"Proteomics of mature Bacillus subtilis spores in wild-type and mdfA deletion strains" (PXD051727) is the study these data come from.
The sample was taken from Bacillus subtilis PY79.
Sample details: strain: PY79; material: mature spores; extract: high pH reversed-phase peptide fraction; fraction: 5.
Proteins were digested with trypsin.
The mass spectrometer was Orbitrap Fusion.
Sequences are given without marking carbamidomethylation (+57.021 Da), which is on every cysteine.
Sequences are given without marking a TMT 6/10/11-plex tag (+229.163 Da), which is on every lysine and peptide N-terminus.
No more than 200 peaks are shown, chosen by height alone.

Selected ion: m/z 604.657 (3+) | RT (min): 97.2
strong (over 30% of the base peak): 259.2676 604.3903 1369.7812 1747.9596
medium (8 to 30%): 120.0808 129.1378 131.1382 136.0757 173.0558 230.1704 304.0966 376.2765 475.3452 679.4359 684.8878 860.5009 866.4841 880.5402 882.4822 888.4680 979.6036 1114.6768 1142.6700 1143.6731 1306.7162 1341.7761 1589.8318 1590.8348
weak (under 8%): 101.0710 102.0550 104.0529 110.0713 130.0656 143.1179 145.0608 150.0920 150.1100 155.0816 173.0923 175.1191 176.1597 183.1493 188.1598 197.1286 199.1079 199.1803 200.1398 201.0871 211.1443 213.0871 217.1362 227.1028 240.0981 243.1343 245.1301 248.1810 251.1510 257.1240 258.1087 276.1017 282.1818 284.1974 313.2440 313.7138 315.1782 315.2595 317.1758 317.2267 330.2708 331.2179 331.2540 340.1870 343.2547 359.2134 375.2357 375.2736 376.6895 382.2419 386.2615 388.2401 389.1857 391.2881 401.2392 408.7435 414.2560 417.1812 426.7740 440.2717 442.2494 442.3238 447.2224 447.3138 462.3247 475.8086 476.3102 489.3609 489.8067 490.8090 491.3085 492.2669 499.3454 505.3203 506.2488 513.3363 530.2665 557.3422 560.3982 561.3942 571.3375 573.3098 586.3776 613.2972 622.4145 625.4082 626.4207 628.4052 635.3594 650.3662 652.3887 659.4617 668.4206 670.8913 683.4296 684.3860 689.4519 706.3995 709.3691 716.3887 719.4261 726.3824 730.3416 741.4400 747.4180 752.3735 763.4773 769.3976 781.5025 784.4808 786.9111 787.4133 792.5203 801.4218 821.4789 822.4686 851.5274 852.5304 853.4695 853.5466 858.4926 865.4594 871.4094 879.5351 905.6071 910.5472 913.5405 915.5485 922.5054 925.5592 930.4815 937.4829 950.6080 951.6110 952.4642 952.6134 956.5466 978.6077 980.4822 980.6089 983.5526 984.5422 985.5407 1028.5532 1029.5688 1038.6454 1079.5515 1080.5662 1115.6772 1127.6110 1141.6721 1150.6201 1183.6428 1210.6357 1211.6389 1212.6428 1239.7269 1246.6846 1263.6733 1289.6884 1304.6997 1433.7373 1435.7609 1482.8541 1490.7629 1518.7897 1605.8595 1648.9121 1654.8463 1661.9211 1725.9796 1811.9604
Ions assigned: -
Interpretation: no reliable match